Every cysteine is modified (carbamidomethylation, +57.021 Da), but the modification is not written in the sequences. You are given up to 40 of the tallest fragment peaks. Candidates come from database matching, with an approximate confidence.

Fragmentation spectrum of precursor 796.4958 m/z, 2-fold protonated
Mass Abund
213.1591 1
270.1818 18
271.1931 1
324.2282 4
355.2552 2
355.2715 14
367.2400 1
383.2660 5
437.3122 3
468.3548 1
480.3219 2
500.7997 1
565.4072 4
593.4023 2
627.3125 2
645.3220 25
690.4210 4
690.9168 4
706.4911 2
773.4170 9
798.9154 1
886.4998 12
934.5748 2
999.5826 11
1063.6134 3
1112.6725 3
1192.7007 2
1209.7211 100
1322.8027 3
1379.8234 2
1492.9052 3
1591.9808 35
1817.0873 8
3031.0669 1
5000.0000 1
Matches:
* VLGIPIIIKPSNAEK (very high)
Molecular formula: C74H130N18O20; Precursor mass error: +3.9 ppm; Bonds covered: 9 of 14; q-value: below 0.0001; Order not fixed by the main ion series: P10-K15
Explained peaks: y11 = 1209.7211, precursor = 1591.9808, y6 = 645.3220, b3 = 270.1818, a4 = 355.2715, y8 = 886.4998, y9 = 999.5826, y7 = 773.4170, b4 = 383.2660, int. IPI = 324.2282, a6 = 565.4072, y13++ isotope = 690.9168, y13++ = 690.4210, y10 = 1112.6725, y12 = 1322.8027, y14 = 1492.9052, int. IPII = 437.3122, y6-H2O = 627.3125, b5 = 480.3219, b7 = 706.4911, b6 = 593.4023, y11-NH3 = 1192.7007, y13 = 1379.8234, b2 = 213.1591, int. IIIK = 468.3548

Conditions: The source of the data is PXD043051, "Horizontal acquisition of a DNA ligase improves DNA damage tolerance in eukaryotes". The sample was taken from Adineta vaga. The digesting enzyme was trypsin. Spectra were acquired on timsTOF Pro.